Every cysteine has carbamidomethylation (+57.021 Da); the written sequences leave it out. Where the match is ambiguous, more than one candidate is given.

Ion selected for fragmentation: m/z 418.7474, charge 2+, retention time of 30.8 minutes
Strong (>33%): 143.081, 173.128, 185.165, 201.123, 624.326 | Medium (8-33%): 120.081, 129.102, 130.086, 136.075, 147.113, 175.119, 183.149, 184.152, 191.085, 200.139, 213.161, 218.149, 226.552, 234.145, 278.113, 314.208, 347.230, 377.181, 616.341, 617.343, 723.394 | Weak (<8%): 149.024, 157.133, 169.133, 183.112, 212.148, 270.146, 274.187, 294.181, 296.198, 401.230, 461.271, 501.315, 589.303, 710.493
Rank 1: IVYNISK - 98%
Modifications: none
Precursor error: -0.1 ppm
Share of listed intensity explained: 30%
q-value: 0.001
From protein: DUF4340 domain-containing protein (Ferpe_0548, H9UAZ2)
Precursor neutral mass: 835.480 Da
Specificity: one end was not made by the enzyme
Ion assignments: y1-H2O = 129.102, y1-NH3 = 130.086, imm(Y) = 136.075, y1 = 147.113, a2 = 185.165, b2 = 213.161, y2 = 234.145, y3 = 347.230, int VYN = 377.181, y4 = 461.271, y5 = 624.326, y6 = 723.394

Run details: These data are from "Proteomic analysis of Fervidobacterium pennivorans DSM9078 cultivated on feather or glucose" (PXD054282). The sample under study is from Fervidobacterium pennivorans DSM 9078. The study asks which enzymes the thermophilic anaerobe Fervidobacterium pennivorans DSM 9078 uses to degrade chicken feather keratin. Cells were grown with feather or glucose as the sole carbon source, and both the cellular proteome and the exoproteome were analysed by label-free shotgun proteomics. Experimental condition: strain: DSM 9078; genome: CP003260. The peptides result from digestion with trypsin. Acquired on Orbitrap Exploris 480.